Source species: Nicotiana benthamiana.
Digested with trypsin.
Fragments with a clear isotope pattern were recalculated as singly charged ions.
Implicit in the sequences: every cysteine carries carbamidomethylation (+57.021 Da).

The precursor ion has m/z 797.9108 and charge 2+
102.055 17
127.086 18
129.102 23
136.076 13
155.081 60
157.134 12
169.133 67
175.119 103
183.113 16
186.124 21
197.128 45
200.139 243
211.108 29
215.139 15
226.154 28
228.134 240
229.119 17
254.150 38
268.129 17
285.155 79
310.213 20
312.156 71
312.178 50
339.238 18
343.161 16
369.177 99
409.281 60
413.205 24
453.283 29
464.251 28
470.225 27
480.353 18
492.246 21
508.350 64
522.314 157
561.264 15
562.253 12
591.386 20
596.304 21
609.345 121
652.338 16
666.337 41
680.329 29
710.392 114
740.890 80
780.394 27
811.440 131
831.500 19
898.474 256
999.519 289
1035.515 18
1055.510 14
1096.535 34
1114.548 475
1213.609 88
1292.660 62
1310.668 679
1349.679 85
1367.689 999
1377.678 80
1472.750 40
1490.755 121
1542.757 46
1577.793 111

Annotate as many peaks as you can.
[(127.086, "int GP-CO"), (155.081, "int GP"), (169.133, "int PV-CO"), (175.119, "y1"), (197.128, "int PV"), (200.139, "a2"), (211.108, "b2-NH3"), (228.134, "b2"), (254.150, "int GPV"), (268.129, "b3-NH3"), (285.155, "b3"), (312.156, "int PVD"), (312.178, "y2"), (369.177, "int GPVD"), (413.205, "int PVDT"), (464.251, "b5-NH3"), (522.314, "y4"), (596.304, "b6"), (609.345, "y5"), (680.329, "b7-NH3"), (710.392, "y6"), (740.890, "y14++"), (811.440, "y7"), (898.474, "y8"), (999.519, "y9"), (1096.535, "y10-H2O"), (1114.548, "y10"), (1213.609, "y11"), (1292.660, "y12-H2O"), (1310.668, "y12"), (1349.679, "y13-H2O"), (1367.689, "y13")]

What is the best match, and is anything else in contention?
* NLGPVDTSTTSPIHR, probability 0.99

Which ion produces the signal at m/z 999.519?
The ion y9 accounts for m/z 999.519: the last 9 residues (TSTTSPIHR), charge 1+.